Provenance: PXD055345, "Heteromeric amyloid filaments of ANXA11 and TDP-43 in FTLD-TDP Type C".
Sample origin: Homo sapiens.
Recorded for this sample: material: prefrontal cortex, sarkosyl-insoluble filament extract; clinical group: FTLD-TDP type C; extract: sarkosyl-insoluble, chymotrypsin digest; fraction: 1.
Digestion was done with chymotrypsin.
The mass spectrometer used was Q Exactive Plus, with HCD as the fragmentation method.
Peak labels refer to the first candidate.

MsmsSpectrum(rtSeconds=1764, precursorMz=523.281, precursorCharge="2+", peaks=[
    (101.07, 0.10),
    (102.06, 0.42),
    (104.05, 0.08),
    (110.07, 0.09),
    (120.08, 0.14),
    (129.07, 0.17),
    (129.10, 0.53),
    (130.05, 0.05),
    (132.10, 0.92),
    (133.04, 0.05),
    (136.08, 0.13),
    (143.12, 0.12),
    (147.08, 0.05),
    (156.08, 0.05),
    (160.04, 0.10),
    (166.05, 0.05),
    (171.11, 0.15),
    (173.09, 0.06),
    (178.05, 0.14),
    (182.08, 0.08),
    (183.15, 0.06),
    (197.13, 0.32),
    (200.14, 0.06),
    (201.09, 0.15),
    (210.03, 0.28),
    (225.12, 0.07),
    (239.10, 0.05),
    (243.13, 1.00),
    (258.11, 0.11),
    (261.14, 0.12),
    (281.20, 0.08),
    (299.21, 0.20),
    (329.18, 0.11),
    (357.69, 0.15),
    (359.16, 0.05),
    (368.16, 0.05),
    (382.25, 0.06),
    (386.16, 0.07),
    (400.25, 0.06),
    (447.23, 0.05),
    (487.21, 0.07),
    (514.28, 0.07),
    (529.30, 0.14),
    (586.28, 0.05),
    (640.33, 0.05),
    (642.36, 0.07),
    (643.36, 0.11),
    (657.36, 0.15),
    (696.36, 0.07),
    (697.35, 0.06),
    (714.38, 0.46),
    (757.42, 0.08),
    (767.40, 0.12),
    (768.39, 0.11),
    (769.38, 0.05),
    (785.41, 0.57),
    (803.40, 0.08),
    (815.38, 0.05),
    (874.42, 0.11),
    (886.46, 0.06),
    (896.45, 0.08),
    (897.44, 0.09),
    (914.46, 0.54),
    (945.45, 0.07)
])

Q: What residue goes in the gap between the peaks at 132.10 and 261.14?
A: The gap is 129.04, which matches glutamate (E), residue mass 129.04.

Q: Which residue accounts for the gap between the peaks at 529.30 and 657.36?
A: Between the peaks lies a gap of 128.06, matching glutamine (Q), for which the residue mass is 128.06.

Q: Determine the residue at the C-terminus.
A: Leucine or isoleucine, symbol L/I.

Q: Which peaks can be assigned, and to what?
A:
243.13,y2-H2O
132.10,y1
785.41,b8
914.46,b9
714.38,b7
102.06,E immonium
299.21,b3
129.07,int. GA
357.69,b7^2
657.36,b6
171.11,int. AV
201.09,int. AE
529.30,b5
767.40,b8-H2O
143.12,int. AV-CO
261.14,y2
329.18,b6^2
768.39,b8-NH3
258.11,int. EQ
101.07,Q immonium
896.45,b9-H2O
281.20,b3-H2O
757.42,a8
696.36,b7-H2O
514.28,prec-H2O^2
697.35,b7-NH3
400.25,b4
886.46,a9
382.25,b4-H2O
173.09,int. AE-CO
200.14,b2
640.33,b6-NH3
359.16,int. TEQ

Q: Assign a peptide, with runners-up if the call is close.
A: KAVTEQGAEL
Reliability: 99%
Runners-up: n/a

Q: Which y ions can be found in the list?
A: y1 and y2.

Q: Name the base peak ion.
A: The ion y2-H2O accounts for m/z 243.13: the last 2 residues (EL), charge 1+ after loss of water.

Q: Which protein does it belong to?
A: 14-3-3 protein theta (YWHAQ, P27348), residues 27 to 36.